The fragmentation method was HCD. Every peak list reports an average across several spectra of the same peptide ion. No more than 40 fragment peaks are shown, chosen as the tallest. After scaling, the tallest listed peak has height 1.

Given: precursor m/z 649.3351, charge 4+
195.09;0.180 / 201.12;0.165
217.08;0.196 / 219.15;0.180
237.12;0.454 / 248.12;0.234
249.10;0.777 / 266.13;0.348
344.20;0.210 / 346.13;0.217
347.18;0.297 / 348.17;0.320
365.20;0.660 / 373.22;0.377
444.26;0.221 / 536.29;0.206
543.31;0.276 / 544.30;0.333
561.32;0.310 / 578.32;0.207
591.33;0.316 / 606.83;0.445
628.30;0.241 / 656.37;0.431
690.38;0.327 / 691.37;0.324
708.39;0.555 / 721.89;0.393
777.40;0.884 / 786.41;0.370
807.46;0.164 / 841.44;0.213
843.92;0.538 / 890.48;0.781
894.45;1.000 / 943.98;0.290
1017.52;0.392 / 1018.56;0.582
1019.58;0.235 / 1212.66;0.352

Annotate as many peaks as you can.
  373.22 y3 +PTR
  444.26 y4 +A
  591.33 y5 +F
  777.40 y7 +GE
  890.48 y8 +L
  578.32 y10^2+ +HK
  1212.66 y11 +G
  606.83 y11^2+
  656.37 y12^2+ +V
  721.89 y13^2+ +M
  786.41 y14^2+ +E
  843.92 y15^2+ +D
  894.45 y16^2+ +T
  943.98 y17^2+ +V
  1017.52 y18^2+ +F
  266.13 b2 +QH
  365.20 b3 +V
  561.32 b5 +PV
  708.39 b6 +F
  807.46 b7 +V
  248.12 b2-18
  249.10 b2-17
  347.18 b3-18
  348.17 b3-17
  543.31 b5-18
  544.30 b5-17
  690.38 b6-18
  691.37 b6-17
  195.09 internal GH
  201.12 internal VT
  217.08 internal TD
  344.20 internal PVF
  346.13 internal TDE

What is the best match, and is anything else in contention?
1. QHVPVFVTDEMVGHKLGEFAPTR, probability 0.99

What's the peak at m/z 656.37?
The m/z 656.37 peak is y12^2+, meaning the last 12 residues (VGHKLGEFAPTR), charge 2+.

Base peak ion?
m/z 894.45 is y16^2+: the last 16 residues (TDEMVGHKLGEFAPTR), charge 2+.

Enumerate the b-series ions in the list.
b2, b3, b5, b6 and b7.